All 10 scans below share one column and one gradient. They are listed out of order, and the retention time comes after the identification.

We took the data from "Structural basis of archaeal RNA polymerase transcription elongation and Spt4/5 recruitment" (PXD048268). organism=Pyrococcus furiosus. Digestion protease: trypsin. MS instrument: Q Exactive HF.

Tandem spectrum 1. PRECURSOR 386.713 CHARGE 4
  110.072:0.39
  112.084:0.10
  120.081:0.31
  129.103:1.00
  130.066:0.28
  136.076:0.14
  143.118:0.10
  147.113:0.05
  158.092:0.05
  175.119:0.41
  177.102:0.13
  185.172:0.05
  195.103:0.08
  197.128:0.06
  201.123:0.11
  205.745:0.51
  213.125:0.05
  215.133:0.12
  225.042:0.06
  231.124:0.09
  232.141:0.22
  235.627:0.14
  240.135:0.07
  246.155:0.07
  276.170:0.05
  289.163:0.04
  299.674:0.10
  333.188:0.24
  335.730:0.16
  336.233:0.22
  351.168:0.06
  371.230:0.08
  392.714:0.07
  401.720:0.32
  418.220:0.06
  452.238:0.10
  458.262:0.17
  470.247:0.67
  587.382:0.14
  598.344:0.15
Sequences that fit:
1) KELEELGFKHTGR - confident, 99%
Peak identities: 175.119 (y1), 232.141 (y2), 333.188 (y3), 470.247 (y4), 235.627 (y4++), 598.344 (y5), 299.674 (y5++), 401.720 (y7++), 458.262 (y8++), 371.230 (b3), 158.092 (y1-NH3), 452.238 (y4-H2O), 392.714 (y7-H2O++), 240.135 (b2-H2O), 276.170 (FK internal), 110.072 (imm(H)), 120.081 (imm(F))
RT (min): 19.2

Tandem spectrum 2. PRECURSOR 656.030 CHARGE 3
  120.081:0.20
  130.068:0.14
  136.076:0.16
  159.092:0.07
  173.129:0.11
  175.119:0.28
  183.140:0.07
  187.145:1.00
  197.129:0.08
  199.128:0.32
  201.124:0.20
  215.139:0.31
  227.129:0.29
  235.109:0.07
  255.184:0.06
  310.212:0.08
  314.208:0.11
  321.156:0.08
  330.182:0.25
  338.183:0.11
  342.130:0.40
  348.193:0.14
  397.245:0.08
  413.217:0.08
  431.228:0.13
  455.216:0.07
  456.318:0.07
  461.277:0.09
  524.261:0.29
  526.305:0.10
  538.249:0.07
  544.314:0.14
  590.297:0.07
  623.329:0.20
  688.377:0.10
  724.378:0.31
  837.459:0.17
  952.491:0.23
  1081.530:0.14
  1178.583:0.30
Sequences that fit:
1) TIFSLLLPEDLTVWYR - confident, 99%
Peak identities: 175.119 (y1), 338.183 (y2), 524.261 (y3), 623.329 (y4), 724.378 (y5), 837.459 (y6), 952.491 (y7), 1081.530 (y8), 1178.583 (y9), 215.139 (b2), 321.156 (y2-NH3), 197.129 (b2-H2O), 431.228 (b4-H2O), 544.314 (b5-H2O), 187.145 (a2), 173.129 (SL-CO internal), 201.124 (SL internal), 235.109 (FS internal), 314.208 (SLL internal), 330.182 (IFS-H2O internal), 342.130 (PED internal), 348.193 (IFS internal), 455.216 (LPED internal), 461.277 (IFSL internal), 120.081 (imm(F)), 136.076 (imm(Y)), 159.092 (imm(W))
RT (min): 52.8

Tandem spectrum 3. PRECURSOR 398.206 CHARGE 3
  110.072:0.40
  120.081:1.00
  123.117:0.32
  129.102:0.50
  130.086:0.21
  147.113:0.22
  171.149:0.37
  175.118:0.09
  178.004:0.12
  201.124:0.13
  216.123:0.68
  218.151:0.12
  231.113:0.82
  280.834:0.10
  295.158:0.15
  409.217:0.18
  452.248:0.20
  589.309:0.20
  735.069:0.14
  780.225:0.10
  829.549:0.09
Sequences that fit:
1) EFVVEHSFAK - confident, 99%
Peak identities: 147.113 (y1), 218.151 (y2), 452.248 (y4), 589.309 (y5), 295.158 (y5++), 409.217 (y7++), 129.102 (y1-H2O), 130.086 (y1-NH3), 201.124 (y2-NH3), 110.072 (imm(H)), 120.081 (imm(F))
RT (min): 25.6

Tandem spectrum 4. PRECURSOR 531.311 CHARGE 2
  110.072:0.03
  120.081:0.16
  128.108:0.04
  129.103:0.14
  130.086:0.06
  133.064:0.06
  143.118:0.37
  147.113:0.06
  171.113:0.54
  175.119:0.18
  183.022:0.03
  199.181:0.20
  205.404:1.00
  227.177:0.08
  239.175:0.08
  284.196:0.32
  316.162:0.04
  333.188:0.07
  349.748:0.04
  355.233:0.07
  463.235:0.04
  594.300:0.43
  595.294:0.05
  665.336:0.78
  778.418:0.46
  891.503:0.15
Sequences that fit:
1) AVILAGGFGTR - confident, 99%
Peak identities: 175.119 (y1), 333.188 (y3), 594.300 (y6), 665.336 (y7), 778.418 (y8), 891.503 (y9), 171.113 (b2), 284.196 (b3), 316.162 (y3-NH3), 463.235 (y4-NH3), 143.118 (a2), 199.181 (IL-CO internal), 227.177 (IL internal), 355.233 (ILAG internal), 120.081 (imm(F))
RT (min): 33.2

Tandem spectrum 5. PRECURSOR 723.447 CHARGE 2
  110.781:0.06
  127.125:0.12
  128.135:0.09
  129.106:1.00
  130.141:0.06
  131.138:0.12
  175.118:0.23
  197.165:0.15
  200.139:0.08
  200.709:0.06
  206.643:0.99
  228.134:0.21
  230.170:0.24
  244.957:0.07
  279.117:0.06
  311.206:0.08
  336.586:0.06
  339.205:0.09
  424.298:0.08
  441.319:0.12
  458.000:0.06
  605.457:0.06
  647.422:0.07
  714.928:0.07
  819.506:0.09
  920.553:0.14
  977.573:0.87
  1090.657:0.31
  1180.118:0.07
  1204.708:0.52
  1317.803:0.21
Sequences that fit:
1) KLNLGTTAFVLIR - confident, 99%
Peak identities: 175.118 (y1), 647.422 (y5), 819.506 (y7), 920.553 (y8), 977.573 (y9), 1090.657 (y10), 1204.708 (y11), 339.205 (b3-NH3), 714.928 (prec-NH3++), 200.139 (LN-CO internal), 228.134 (LN internal)
RT (min): 41.8

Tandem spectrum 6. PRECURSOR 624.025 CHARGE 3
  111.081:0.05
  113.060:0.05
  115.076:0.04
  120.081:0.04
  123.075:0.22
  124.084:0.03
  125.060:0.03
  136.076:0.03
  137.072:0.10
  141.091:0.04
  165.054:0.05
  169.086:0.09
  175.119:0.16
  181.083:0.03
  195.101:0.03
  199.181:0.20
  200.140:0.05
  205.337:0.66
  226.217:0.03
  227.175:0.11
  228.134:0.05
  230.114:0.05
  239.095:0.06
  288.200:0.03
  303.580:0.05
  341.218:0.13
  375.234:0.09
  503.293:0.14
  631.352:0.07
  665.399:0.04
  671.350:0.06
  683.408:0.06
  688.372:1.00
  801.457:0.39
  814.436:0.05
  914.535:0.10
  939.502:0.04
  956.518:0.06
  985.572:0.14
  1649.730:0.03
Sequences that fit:
1) ILNITQMAALLGQQSIR - confident, 99%
Peak identities: 175.119 (y1), 288.200 (y2), 375.234 (y3), 503.293 (y4), 631.352 (y5), 688.372 (y6), 801.457 (y7), 914.535 (y8), 985.572 (y9), 227.175 (b2), 341.218 (b3), 683.408 (b6), 956.518 (b9), 671.350 (y6-NH3), 665.399 (b6-H2O), 939.502 (b9-NH3), 199.181 (a2), 200.140 (LN-CO internal), 228.134 (LN internal), 230.114 (TQ internal)
RT (min): 52.4

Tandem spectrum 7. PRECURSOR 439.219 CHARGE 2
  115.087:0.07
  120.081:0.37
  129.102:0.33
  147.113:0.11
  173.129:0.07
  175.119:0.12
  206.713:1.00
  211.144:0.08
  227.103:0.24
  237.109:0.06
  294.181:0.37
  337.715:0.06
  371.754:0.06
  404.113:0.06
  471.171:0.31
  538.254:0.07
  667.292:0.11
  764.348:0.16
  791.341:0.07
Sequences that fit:
1) IPEEDFK - confident, 99%
Peak identities: 147.113 (y1), 294.181 (y2), 538.254 (y4), 667.292 (y5), 764.348 (y6), 211.144 (b2), 129.102 (y1-H2O), 471.171 (PEED internal), 120.081 (imm(F))
RT (min): 21.0

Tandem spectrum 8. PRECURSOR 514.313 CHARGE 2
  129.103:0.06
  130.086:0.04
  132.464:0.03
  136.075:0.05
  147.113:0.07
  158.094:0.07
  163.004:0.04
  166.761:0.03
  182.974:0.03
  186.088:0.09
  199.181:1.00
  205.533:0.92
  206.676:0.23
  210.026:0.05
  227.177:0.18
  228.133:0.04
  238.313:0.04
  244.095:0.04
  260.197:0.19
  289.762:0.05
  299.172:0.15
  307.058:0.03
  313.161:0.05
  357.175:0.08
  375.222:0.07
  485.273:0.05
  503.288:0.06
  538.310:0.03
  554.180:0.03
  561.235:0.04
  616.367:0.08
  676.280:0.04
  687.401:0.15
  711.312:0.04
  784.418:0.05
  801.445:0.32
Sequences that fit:
1) LINALQDLK - confident, 99%
Peak identities: 147.113 (y1), 260.197 (y2), 375.222 (y3), 503.288 (y4), 616.367 (y5), 687.401 (y6), 801.445 (y7), 227.177 (b2), 129.103 (y1-H2O), 130.086 (y1-NH3), 485.273 (y4-H2O), 784.418 (y7-NH3), 199.181 (a2), 158.094 (NA-CO internal), 186.088 (NA internal), 228.133 (IN internal), 244.095 (QD internal), 299.172 (INA internal), 357.175 (LQD internal)
RT (min): 34.3

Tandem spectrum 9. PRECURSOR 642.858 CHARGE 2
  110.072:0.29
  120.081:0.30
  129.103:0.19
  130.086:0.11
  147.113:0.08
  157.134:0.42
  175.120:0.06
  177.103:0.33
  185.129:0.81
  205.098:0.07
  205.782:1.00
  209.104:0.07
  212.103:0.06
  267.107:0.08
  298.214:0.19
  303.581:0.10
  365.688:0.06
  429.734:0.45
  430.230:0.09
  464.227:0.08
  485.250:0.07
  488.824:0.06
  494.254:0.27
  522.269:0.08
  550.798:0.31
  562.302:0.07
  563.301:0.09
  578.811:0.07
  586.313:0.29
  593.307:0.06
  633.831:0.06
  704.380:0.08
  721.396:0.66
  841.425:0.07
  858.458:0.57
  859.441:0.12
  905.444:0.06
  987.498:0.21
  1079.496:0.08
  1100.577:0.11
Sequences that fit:
1) LALEHAERFAK - confident, 99%
Peak identities: 147.113 (y1), 721.396 (y6), 858.458 (y7), 429.734 (y7++), 987.498 (y8), 494.254 (y8++), 1100.577 (y9), 550.798 (y9++), 586.313 (y10++), 185.129 (b2), 298.214 (b3), 129.103 (y1-H2O), 130.086 (y1-NH3), 704.380 (y6-NH3), 841.425 (y7-NH3), 485.250 (y8-H2O++), 157.134 (a2), 209.104 (HA internal), 267.107 (EH internal), 110.072 (imm(H)), 120.081 (imm(F))
RT (min): 21.4

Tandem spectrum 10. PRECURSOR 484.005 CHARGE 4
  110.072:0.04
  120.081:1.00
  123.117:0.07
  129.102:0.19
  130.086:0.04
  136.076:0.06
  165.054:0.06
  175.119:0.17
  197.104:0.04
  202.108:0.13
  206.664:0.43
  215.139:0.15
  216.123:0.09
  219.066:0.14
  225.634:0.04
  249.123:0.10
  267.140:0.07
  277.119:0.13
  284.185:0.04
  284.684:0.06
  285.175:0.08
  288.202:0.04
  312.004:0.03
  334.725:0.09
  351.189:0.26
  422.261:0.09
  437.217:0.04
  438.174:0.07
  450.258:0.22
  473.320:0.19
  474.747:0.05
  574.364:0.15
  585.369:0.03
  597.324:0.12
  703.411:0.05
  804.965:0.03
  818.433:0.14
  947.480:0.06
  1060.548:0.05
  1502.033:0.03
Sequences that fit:
1) GRHVFFELEDETGKIR - confident, 99%
Peak identities: 175.119 (y1), 288.202 (y2), 473.320 (y4), 574.364 (y5), 703.411 (y6), 818.433 (y7), 947.480 (y8), 1060.548 (y9), 351.189 (b3), 450.258 (b4), 225.634 (b4++), 597.324 (b5), 437.217 (b7++), 197.104 (b2-NH3), 422.261 (a4), 249.123 (FE-CO internal), 277.119 (FE internal), 110.072 (imm(H)), 120.081 (imm(F))
RT (min): 30.2